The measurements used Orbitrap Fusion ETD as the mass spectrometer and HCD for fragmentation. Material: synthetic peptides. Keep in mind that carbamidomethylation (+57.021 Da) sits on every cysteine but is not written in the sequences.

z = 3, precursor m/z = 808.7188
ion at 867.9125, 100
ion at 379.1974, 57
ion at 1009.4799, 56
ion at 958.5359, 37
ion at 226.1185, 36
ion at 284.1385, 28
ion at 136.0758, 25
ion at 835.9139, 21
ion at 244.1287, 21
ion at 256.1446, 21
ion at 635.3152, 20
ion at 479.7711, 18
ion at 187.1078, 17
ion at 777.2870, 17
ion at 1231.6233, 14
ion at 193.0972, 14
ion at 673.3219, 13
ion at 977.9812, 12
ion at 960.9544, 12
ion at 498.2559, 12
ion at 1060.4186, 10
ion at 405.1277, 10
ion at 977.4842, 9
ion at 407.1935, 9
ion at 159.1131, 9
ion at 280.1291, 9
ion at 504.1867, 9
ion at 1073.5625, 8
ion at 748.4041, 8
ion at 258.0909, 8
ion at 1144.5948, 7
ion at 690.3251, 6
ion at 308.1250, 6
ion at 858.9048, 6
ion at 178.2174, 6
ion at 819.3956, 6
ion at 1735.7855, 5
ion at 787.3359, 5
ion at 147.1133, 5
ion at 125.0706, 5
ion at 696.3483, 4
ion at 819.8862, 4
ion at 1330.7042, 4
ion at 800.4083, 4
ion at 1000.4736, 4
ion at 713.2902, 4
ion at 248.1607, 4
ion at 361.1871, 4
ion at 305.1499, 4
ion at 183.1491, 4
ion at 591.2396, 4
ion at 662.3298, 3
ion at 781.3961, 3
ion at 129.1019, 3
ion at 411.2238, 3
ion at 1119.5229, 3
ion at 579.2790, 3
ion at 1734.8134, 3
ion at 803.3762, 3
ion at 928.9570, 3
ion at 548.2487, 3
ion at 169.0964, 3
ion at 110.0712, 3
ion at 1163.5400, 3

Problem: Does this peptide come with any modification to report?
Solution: Yes, the peptide carries oxidation on M8.

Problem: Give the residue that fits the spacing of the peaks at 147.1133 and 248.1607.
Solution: The difference is 101.0474, which corresponds to threonine (T), residue mass 101.0477.

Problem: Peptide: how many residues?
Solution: Residues: 20.

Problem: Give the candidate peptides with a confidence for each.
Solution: GYPWWPCM(ox)VSADPLLHSYTK [fairly confident, 90%]

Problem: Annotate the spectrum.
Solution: Imm-H = 110.07, y(1)-H2O = 129.10, Imm-Y = 136.08, y(1) = 147.11, VS-CO internal = 159.11, VS-H2O internal = 169.10, VS internal = 187.11, a(2) = 193.10, y(2) = 248.16, PW-CO internal = 256.14, PC internal = 258.09, PW internal = 284.14, PCM(ox) internal = 405.13, y(3) = 411.22, y(8)²⁺ = 479.77, y(4) = 498.26, PCM(ox)V internal = 504.19, y(5) = 635.32, y(6) = 748.40, y(14)²⁺ = 819.40, y(14)²⁺ 13C = 819.89, y(15)-CH4SO²⁺ = 835.91, y(15)-H2O²⁺ = 858.90, y(15)²⁺ = 867.91, y(16)-CH4SO²⁺ = 928.96, y(8) = 958.54, y(16)²⁺ = 960.95, y(9) = 1073.56, y(10) = 1144.59, y(11) = 1231.62, y(12) = 1330.70, y(15) = 1734.81

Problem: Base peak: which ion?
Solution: Peak m/z 867.9125 -> y(15)²⁺: the last 15 residues (PCMVSADPLLHSYTK), charge 2+.

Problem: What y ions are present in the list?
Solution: y1, y2, y3, y4, y5, y6, y8, y9, y10, y11, y12, y14, y15 and y16.

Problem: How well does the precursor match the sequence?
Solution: Referenced to the computed m/z of 808.7099, the error is +11.0 ppm.